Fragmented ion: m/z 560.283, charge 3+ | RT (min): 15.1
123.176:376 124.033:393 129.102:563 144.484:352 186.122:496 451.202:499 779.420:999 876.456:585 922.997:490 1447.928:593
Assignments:
* 779.420 = y7
* 876.456 = y8
* 186.122 = b2
Proposed sequence: KGTVAC[Carbamidomethyl]GEPPAVEHAR (confidence 0.60)
Observed mass: 1677.827 Da

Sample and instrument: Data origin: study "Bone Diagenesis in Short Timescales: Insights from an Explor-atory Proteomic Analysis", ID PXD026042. The analysed material came from Rattus rattus. Recorded for this sample: material: limb bone; extract: acid-insoluble guanidine hydrochloride extract. Protease: trypsin. Recorded on Q Exactive HF.